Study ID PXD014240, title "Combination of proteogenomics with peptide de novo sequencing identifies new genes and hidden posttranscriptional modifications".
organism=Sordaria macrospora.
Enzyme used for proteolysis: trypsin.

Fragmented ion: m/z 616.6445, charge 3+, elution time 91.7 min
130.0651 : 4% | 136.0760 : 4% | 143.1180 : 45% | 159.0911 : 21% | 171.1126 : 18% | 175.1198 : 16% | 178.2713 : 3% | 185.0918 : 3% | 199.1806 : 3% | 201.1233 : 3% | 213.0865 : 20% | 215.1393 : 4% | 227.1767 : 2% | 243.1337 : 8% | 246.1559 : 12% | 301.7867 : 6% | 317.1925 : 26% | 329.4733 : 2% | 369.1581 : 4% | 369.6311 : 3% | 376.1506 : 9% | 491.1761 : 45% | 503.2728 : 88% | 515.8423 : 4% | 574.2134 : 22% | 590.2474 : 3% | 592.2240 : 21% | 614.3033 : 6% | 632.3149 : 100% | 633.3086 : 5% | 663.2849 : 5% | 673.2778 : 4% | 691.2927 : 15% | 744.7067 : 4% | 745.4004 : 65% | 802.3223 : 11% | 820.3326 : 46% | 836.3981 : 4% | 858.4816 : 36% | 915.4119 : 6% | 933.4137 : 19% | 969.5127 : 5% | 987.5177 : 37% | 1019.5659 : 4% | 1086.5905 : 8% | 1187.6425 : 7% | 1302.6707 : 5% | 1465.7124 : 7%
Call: AVPDYDTVELLEWAAR
Posterior probability: 0.99
Other possibilities: nothing close
Elemental formula: C84H126N20O27
Theoretical neutral mass: 1846.9101 Da
Precursor mass error: +0.8 ppm
Cleavages seen: 12 of 15
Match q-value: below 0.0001
From protein: Uncharacterized protein (SMACR_03655, A0A8S8ZZW3)
Protein's organism: Sordaria macrospora
Neutral mass: 1846.912 Da
Fragment matches: y5 (632.3149), y4 (503.2728), y6 (745.4004), int(PDYD) (491.1761), a2 (143.1180), y8 (987.5177), y7 (858.4816), y3 (317.1925), imm W (159.0911), int(PDYDT) (592.2240), int(PD) (213.0865), b2 (171.1126), y1 (175.1198), int(PDYDTV) (691.2927), y2 (246.1559), int(PDY) (376.1506), int(EL) (243.1337), y9 (1086.5905), y10 (1187.6425), y5-18 (614.3033), y11 (1302.6707), y8-18 (969.5127), int(EL-28) (215.1393), imm Y (136.0760), int(TV) (201.1233), int(PD-28) (185.0918), int(LL-28) (199.1806), int(LL) (227.1767)